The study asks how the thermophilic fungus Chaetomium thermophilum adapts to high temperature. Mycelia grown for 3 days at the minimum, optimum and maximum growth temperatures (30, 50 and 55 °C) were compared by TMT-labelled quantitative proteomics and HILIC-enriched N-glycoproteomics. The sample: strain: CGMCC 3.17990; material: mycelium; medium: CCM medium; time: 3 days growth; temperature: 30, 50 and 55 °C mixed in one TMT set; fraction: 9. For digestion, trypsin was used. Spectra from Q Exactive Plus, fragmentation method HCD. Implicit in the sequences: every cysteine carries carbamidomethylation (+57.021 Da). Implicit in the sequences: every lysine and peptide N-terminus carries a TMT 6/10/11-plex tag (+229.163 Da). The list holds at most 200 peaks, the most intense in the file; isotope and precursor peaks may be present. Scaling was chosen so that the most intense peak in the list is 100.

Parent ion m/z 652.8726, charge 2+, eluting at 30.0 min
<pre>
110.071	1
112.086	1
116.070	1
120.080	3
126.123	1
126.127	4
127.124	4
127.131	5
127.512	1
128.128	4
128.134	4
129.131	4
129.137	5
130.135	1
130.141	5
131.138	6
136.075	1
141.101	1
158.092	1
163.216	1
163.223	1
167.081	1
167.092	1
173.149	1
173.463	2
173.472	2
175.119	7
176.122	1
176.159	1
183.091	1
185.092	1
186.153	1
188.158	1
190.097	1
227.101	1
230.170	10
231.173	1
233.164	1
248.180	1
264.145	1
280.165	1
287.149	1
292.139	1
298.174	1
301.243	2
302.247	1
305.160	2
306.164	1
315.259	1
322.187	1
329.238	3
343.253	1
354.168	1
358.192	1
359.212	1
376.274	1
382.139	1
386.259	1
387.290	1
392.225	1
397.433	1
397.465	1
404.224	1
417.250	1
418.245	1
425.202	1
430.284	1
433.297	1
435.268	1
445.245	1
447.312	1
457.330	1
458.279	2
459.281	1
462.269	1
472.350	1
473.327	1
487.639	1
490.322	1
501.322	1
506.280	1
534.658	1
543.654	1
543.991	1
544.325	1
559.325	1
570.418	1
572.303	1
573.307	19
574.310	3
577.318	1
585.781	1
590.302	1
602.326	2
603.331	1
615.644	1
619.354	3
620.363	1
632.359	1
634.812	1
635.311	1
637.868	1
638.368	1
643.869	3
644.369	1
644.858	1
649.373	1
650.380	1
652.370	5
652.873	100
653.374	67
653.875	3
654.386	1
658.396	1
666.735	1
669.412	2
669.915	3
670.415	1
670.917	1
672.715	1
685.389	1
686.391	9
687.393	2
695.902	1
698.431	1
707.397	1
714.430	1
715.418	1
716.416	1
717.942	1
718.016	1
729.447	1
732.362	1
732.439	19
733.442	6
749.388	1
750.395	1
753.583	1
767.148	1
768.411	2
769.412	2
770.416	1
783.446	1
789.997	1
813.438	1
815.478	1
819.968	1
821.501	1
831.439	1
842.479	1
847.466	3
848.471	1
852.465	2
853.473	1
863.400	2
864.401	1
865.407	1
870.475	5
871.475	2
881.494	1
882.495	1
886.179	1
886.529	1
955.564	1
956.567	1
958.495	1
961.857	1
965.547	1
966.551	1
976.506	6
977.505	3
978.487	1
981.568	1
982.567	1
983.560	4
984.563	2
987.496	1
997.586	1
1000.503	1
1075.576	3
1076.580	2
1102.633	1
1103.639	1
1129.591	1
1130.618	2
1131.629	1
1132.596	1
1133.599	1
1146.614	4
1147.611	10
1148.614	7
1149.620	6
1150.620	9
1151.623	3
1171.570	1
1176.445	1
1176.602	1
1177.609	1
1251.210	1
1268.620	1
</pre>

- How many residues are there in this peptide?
  The peptide has 9 residues.

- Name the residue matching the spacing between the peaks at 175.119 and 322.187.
  Delta = 147.068; match: phenylalanine (F) (residue mass 147.068).

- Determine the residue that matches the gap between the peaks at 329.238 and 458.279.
  The gap comes to 129.041. The residue that fits is glutamate (E), residue mass 129.043.

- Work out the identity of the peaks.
  175.119	y1
322.187	y2
435.268	y3
619.354	y5
732.439	y6
847.466	y7
976.506	y8
329.238	b1
458.279	b2
573.307	b3
686.391	b4
783.446	b5
870.475	b6
983.560	b7
1130.618	b8
158.092	y1-17
305.160	y2-17
418.245	y3-17
602.326	y5-17
714.430	y6-18
715.418	y6-17
958.495	y8-18
852.465	b6-18
965.547	b7-18
301.243	a1
430.284	a2
658.396	a4
842.479	a6
955.564	a7
1102.633	a8
643.869	precursor-18^2+
652.873	precursor^2+
167.081	int. PS-18
185.092	int. PS
280.165	int. IPS-18
298.174	int. IPS
445.245	int. PSLF
112.086	immonium R-17
120.080	immonium F
230.170	intact tag
126.123	reporter
126.127	reporter
127.124	reporter
127.131	reporter
128.128	reporter
128.134	reporter
129.131	reporter
129.137	reporter
130.135	reporter
130.141	reporter
131.138	reporter
176.122	y1 13C
231.173	intact tag 13C
302.247	a1 13C
306.164	y2-17 13C
459.281	b2 13C
574.310	b3 13C
603.331	y5-17 13C
620.363	y5 13C
644.369	precursor-18^2+ 13C
653.374	precursor^2+ 13C
653.875	precursor^2+ 13C2
687.393	b4 13C
716.416	y6-17 13C
733.442	y6 13C
848.471	y7 13C
853.473	b6-18 13C
871.475	b6 13C
956.567	a7 13C
966.551	b7-18 13C
977.505	y8 13C
984.563	b7 13C
1103.639	a8 13C
1131.629	b8 13C

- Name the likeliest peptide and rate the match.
  #1 VEDIPSLFR - 0.99

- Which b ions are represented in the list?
  b1, b2, b3, b4, b5, b6, b7 and b8.